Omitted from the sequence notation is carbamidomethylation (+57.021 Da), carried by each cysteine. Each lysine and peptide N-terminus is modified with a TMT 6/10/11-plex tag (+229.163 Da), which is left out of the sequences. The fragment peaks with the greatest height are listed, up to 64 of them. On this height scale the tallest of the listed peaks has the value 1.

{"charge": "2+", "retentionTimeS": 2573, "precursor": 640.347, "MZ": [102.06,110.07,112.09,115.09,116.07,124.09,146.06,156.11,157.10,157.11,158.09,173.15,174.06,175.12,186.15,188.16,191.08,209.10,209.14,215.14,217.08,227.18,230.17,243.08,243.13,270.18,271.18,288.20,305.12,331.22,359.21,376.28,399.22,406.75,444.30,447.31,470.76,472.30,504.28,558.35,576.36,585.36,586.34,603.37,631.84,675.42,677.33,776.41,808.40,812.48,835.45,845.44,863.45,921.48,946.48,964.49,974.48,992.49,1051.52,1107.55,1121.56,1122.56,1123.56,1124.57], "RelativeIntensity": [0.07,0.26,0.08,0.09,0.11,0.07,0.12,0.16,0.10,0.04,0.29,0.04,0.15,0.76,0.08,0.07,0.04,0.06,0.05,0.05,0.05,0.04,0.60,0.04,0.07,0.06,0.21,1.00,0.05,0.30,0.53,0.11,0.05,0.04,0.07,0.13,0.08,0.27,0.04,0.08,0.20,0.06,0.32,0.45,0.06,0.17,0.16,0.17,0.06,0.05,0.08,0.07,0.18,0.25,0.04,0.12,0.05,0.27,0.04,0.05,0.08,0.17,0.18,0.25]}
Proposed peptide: ELNW(+3.99)SELR, 0.90
PTMs: oxidation to kynurenine on W4
Elemental formula: C53[13C]4H91N14[15N]O18
Cleavages seen: 7 of 7
From protein: Glycerol-3-phosphate dehydrogenase, mitochondrial (Gpd2, Q64521)
Species: Mus musculus
Precursor neutral mass: 1278.679 Da
Interpreted peaks: 102.06: immonium E | 112.09: immonium R-NH3 | 157.11: y1-H2O | 158.09: y1-NH3 | 175.12: y1 | 215.14: internal EL-CO | 217.08: internal SE | 230.17: cleaved tag | 243.13: internal EL | 271.18: y2-NH3 | 288.20: y2 | 305.12: internal NW(+3.99) | 331.22: a1 | 359.21: b1 | 444.30: a2 | 472.30: b2 | 504.28: y4 | 558.35: a3 | 586.34: b3 | 631.84: parent-NH3²⁺ | 677.33: y5-NH3 | 776.41: b4 | 808.40: y6 | 835.45: a5 | 845.44: b5-H2O | 863.45: b5 | 921.48: y7 | 964.49: a6 | 974.48: b6-H2O | 992.49: b6

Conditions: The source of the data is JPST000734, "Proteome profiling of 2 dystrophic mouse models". Origin (species): Mus musculus. Experimental condition: strain: C57BL/6 background; material: tibialis anterior muscle; health: mixed: healthy and Duchenne muscular dystrophy models; multiplexed genotypes: wild type, mdx, mdx52 (3 mice each); fraction: IEF fraction 43. The proteins were cleaved with trypsin. Note that the data were acquired on Q Exactive with HCD fragmentation.